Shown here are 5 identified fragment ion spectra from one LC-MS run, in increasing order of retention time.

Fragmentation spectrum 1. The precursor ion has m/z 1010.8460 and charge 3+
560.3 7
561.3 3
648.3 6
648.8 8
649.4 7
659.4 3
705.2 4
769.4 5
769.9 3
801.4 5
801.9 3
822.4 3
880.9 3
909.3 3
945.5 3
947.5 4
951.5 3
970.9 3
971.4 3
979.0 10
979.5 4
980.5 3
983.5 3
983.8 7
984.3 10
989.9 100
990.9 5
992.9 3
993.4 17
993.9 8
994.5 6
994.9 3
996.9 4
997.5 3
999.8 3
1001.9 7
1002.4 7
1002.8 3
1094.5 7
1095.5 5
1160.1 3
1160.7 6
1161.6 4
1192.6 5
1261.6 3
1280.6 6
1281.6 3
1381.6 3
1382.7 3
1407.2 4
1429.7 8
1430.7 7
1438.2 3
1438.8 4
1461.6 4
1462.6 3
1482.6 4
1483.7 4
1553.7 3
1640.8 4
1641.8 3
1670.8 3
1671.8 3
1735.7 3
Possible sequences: {"[TMTpro]-NNDK[TMTpro]TDTGM[Oxidation]PATGSAGTQEELLR": "85%"}
Fragment assignments: b6(2+) = 648.8, y14 = 1429.7, y14 M+1 = 1430.7, y11 = 1160.7, b3 = 648.3, y11 M+1 = 1161.6, y5 = 659.4, y12 = 1261.6, y8 = 945.5

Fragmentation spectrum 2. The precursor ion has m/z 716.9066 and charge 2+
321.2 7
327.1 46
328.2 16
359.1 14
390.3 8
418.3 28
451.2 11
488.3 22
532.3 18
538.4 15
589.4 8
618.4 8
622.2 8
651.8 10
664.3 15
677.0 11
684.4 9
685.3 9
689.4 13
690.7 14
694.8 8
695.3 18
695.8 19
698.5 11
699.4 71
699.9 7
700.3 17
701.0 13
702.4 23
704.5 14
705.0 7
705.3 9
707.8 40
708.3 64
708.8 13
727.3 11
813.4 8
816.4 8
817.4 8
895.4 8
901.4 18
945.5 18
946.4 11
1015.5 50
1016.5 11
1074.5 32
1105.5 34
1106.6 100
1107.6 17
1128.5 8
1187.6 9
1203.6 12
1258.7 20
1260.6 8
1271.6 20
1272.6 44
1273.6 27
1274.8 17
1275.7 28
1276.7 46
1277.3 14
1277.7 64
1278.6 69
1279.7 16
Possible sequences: {"[TMTpro]-LNGLNEEIAR": "99%"}
Fragment assignments: precursor-H2O(2+) = 708.3, y9 = 1015.5, b7 = 1074.5, b1 = 418.3, b4 = 702.4, y4 = 488.3, b9 = 1258.7, b2 = 532.3, b6 = 945.5, y8 = 901.4, y3 = 359.1, y8(2+) = 451.2, b6 M+1 = 946.4, y9 M+1 = 1016.5, b8 = 1187.6, b4-NH3 = 685.3, b4-H2O = 684.4, a1 = 390.3, b5 = 816.4, b3 = 589.4

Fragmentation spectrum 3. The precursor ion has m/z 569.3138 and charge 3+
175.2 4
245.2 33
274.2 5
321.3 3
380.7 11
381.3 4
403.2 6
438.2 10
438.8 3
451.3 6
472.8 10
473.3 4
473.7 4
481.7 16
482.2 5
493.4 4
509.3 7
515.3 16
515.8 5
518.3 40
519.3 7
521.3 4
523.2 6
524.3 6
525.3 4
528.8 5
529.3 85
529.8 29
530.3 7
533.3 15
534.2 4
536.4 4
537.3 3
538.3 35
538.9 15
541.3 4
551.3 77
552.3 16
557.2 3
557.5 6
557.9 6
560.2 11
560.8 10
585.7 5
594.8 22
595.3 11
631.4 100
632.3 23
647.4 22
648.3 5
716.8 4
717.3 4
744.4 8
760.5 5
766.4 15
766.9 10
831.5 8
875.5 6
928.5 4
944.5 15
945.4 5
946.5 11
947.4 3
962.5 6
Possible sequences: {"[TMTpro]-NLDLDSIIDEVR": "99%"}
Fragment assignments: y5 = 631.4, b7-H2O(2+) = 529.3, y4 = 518.3, b7(2+) = 538.3, y5 M+1 = 632.3, b3 = 647.4, b8(2+) = 594.8, b6(2+) = 481.7, b2-NH3 = 515.3, b6-H2O = 944.5, b11(2+) = 766.4, b4(2+) = 380.7, y8 = 946.5, b6-H2O(2+) = 472.8, b5(2+) = 438.2, y7 = 831.5, y6 = 744.4, y4 M+1 = 519.3, b6 = 962.5, b5 = 875.5, y3 = 403.2, b6-H2O M+1 = 945.4, b3 M+1 = 648.3, y2 = 274.2, b4 = 760.5, y1 = 175.2, y8 M+1 = 947.4

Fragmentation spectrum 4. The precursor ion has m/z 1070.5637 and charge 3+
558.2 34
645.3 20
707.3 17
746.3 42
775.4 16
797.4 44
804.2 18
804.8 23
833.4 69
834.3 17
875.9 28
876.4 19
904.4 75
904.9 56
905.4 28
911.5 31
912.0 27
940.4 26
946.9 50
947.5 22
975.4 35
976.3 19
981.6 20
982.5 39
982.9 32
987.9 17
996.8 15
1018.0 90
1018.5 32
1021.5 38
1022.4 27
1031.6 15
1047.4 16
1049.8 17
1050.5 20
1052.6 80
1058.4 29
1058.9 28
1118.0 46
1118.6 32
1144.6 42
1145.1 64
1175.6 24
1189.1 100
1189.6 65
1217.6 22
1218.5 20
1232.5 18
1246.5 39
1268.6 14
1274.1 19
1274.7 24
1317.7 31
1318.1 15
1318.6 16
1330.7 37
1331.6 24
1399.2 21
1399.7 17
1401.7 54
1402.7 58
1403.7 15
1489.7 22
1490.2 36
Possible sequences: {"[TMTpro]-HLLPTSGAAATAAAAAAAAAAVTAASTSYYGR": "90%"}
Fragment assignments: b25(2+) = 1189.1, b21(2+) = 1018.0, y8 = 904.4, y7 = 833.4, b19(2+) = 946.9, b23(2+) = 1118.0, y6 = 746.3, b20(2+) = 982.5, y12 = 1246.5, b30(2+) = 1490.2, y9 = 975.4, y4 = 558.2, y13 or b28-H2O(2+) = 1317.7, b18(2+) = 911.5, y10-H2O = 1058.4, b17(2+) = 875.9, y11 = 1175.6, b29-H2O(2+) = 1399.2, y5 = 645.3, y9 M+1 = 976.3, b26(2+) = 1232.5, y7 M+1 = 834.3

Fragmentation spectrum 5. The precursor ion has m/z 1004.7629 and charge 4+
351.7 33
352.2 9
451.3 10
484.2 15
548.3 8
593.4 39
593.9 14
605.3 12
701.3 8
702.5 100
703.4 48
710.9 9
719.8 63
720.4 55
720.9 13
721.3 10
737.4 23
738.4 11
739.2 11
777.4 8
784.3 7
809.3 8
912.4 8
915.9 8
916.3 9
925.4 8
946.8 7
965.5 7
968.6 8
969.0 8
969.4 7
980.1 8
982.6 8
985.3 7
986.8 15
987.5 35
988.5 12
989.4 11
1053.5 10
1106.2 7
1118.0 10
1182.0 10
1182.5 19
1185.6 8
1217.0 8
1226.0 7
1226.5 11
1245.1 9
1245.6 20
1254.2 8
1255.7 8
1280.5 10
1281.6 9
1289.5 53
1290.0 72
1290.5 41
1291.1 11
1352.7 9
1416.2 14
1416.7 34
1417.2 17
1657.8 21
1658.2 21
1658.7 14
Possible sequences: {"[Acetyl]-AAGVEAAAEVAATEIK[TMTpro]M[Oxidation]EEESGAPGVPSGNGAPGPK[TMTpro]": "90%"}
Fragment assignments: y4 = 702.5, b23(2+) = 1290.0, y13(2+) = 719.8, y4 M+1 = 703.4, y10(2+) = 593.4, y4(2+) = 351.7, b32(2+) = 1657.8, b20(2+) = 1182.5, b26(2+) = 1416.2, y3 = 605.3, b19(2+) = 1118.0, y1 = 451.3, b12 = 1053.5, b22-H2O(2+) = 1245.1, y2 = 548.3, b11 = 982.6, a14 = 1255.7, b22(2+) = 1254.2, y10 = 1185.6, b11-NH3 = 965.5

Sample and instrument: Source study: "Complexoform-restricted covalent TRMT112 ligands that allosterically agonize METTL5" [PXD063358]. The sample was sourced from Homo sapiens. The enzyme used for digestion was trypsin. The fragments were produced by CID. Expect fragment mass errors of up to 0.5 m/z.